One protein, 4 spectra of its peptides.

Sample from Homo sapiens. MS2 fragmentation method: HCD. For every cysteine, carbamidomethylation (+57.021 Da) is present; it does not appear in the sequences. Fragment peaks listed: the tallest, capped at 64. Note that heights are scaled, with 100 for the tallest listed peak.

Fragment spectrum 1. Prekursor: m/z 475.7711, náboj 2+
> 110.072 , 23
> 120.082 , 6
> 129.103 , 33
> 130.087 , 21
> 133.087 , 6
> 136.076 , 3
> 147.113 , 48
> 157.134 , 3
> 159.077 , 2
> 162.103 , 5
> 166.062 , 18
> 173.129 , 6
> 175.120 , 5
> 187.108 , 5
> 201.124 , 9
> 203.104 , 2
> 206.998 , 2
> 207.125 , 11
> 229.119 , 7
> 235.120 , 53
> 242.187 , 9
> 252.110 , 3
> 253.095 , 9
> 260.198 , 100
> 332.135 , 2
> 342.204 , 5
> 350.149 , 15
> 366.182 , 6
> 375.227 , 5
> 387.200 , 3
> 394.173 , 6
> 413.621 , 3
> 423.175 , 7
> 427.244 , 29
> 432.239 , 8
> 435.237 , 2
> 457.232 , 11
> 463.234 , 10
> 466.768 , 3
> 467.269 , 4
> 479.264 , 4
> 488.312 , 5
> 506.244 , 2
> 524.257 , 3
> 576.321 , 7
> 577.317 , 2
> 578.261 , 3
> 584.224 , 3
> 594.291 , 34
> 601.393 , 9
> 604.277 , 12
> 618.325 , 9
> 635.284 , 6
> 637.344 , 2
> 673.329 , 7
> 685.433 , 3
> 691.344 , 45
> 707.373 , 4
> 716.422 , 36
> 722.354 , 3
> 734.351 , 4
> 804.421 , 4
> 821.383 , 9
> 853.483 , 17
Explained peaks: y1 = 147.113; y2 = 260.198; y3 = 375.227; y4 = 488.312; y5 = 601.393; y6 = 716.422; y7 = 853.483; y7++ = 427.244; b2 = 235.120; b3 = 350.149; b4 = 463.234; b5 = 576.321; b6 = 691.344; b7 = 804.421; y1-H2O = 129.103; y1-NH3 = 130.087; y2-H2O = 242.187; b3-H2O = 332.135; b6-H2O = 673.329; a2 = 207.125; a4 = 435.237; precursor-H2O++ = 466.768; internal DL-CO = 201.124; internal DL = 229.119; internal HD = 253.095; internal DLL = 342.204; internal DLLD = 457.232; internal HDLL = 479.264; immonium H = 110.072; precursor-H2O++ isotope = 467.269
Likeliest peptide: PHDLLDIK (99%)

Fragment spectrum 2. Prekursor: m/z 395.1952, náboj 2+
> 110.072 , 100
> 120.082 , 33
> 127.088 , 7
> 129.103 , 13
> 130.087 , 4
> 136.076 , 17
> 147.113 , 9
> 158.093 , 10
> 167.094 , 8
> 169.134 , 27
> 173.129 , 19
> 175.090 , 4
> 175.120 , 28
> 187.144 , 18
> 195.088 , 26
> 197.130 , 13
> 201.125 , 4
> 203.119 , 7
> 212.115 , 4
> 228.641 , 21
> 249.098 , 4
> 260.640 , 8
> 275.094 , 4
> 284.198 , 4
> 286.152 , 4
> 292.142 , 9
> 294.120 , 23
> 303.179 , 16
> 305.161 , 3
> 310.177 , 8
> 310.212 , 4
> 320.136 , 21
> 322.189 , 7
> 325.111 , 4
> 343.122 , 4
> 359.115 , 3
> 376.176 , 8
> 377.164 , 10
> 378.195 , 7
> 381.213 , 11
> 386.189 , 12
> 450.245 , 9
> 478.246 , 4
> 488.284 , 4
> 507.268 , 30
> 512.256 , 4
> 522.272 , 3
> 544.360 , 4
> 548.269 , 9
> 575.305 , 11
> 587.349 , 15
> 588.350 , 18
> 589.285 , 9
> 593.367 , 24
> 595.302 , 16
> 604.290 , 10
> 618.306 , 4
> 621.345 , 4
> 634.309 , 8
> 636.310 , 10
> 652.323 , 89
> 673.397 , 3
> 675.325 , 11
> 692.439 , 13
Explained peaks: y1 = 175.120; y2 = 322.189; y4 = 595.302; y5 = 652.323; b2 = 195.088; y1-NH3 = 158.093; y2-NH3 = 305.161; y5-H2O = 634.309; a2 = 167.094; precursor-H2O++ = 386.189; immonium H = 110.072; immonium F = 120.082
Likeliest peptide: HGSWFR (85%)

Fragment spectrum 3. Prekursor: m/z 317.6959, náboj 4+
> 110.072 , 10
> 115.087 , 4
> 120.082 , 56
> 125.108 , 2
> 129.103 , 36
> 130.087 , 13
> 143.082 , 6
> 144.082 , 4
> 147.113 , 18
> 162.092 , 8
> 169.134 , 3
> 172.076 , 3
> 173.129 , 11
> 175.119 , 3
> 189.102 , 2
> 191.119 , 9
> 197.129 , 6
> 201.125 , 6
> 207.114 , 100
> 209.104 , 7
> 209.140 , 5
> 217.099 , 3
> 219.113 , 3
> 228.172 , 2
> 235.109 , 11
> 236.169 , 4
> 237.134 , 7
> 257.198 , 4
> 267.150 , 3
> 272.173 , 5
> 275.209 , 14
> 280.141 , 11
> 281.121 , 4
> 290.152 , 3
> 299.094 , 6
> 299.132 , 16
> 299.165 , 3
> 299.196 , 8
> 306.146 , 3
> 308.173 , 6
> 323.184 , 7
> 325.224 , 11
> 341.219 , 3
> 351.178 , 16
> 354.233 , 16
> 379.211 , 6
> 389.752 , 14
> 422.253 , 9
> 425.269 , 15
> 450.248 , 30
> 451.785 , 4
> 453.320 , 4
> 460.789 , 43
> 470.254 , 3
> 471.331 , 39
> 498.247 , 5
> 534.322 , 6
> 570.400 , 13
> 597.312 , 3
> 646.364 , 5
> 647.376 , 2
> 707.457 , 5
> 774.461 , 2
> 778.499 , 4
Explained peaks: y1 = 147.113; y2 = 275.209; y4 = 471.331; y4++ = 236.169; y5 = 570.400; y6 = 707.457; y6++ = 354.233; y7 = 778.499; y7++ = 389.752; y8++ = 425.269; y9++ = 460.789; y10++ = 534.322; b2 = 201.125; y1-H2O = 129.103; y1-NH3 = 130.087; y2-H2O = 257.198; y4-H2O = 453.320; a2 = 173.129; internal AA-CO = 115.087; internal AA = 143.082; internal VP-CO = 169.134; internal FA-CO = 191.119; internal VP = 197.129; internal SF-CO = 207.114; internal AH = 209.104; internal HV-CO = 209.140; internal SF-H2O = 217.099; internal FA = 219.113; internal VK = 228.172; internal SF = 235.109; internal HV = 237.134; internal AAH = 280.141; internal FAA = 290.152; internal SFA = 306.146; internal AHV = 308.173; internal PVK = 325.224; internal AAAH = 351.178; internal AAHV = 379.211; immonium H = 110.072; immonium F = 120.082
Likeliest peptide: LSFAAAHVPVKK (99%)

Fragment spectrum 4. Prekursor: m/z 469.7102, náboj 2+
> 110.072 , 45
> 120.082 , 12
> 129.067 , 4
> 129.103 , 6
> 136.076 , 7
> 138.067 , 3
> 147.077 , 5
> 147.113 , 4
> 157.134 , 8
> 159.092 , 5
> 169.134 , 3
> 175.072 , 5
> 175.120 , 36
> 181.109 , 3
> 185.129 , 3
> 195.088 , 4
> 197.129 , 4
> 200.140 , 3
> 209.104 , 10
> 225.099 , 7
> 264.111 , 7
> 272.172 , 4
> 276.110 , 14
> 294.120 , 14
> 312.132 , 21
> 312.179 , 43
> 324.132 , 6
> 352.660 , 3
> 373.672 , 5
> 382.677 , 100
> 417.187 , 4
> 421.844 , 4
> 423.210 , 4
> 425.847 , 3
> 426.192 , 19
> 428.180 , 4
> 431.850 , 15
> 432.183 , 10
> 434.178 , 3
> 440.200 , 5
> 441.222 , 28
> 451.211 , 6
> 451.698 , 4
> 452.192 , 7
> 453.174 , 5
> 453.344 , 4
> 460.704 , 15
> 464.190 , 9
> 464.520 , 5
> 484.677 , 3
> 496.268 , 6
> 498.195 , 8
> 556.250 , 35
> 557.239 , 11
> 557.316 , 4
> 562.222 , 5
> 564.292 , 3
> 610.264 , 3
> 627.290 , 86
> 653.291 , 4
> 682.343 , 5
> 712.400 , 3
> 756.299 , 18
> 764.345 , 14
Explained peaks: y1 = 175.120; y2 = 312.179; y3 = 441.222; y4 = 556.250; y5 = 627.290; y6 = 764.345; y6++ = 382.677; y7++ = 426.192; b2 = 175.072; b3 = 312.132; b5 = 498.195; y3-H2O = 423.210; y5-NH3 = 610.264; y6-H2O++ = 373.672; y7-H2O++ = 417.187; b3-H2O = 294.120; a2 = 147.077; precursor-H2O++ = 460.704; internal HA-CO = 181.109; internal HA = 209.104; internal SH = 225.099; internal HAD = 324.132; internal HADE = 453.174; immonium H = 110.072
Likeliest peptide: SSHADEHR (99%)

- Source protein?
  Ectonucleoside triphosphate diphosphohydrolase 7 (ENTPD7, Q9NQZ7).

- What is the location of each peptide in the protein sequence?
  PHDLLDIK (109-116), LSFAAAHVPVKK (152-163), SSHADEHR (465-472), HGSWFR (539-544).

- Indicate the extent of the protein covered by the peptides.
  The peptides cover 34 of the 604 residues, i.e. 6%.